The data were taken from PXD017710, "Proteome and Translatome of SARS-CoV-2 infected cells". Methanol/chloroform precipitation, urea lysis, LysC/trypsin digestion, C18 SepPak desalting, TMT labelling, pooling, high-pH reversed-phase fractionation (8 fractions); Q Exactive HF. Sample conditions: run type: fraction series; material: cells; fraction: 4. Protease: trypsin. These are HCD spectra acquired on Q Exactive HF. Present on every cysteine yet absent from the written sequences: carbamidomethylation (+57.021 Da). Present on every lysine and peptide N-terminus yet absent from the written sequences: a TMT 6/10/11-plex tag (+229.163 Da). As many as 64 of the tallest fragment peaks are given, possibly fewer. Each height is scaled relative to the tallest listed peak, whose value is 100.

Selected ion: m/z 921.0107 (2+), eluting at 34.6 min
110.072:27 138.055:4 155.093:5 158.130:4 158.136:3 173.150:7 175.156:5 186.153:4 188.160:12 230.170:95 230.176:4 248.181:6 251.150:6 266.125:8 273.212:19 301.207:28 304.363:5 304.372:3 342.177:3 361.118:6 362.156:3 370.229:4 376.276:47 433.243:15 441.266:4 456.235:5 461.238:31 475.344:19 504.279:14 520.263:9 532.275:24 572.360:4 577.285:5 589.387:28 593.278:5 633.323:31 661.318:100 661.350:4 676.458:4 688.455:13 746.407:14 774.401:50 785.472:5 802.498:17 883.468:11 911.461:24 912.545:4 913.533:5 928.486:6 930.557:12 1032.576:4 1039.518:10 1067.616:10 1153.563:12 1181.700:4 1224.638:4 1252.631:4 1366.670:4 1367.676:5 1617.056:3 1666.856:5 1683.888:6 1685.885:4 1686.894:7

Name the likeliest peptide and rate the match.
ACAELHQNVNVK
Reliability: 99%

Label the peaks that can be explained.
y1 376.276
y2 475.344
y3 589.387
y4 688.455
y5 802.498
y6 930.557
y7 1067.616
b1 301.207
b2 461.238
b3 532.275
b4 661.318
b5 774.401
b6 911.461
b6++ 456.235
b7 1039.518
b7++ 520.263
b8 1153.563
b8++ 577.285
b9 1252.631
b10 1366.670
y3-NH3 572.360
y5-NH3 785.472
y6-NH3 913.533
a1 273.212
a2 433.243
a3 504.279
a4 633.323
a5 746.407
a6 883.468
a9 1224.638
internal LH 251.150
internal HQ 266.125
internal QNV 342.177
internal CAE 361.118
H immonium 110.072
tag ion 230.170
b10 isotope 1367.676

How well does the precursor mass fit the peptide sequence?
Calculated m/z: 921.0088; error: +2.0 ppm.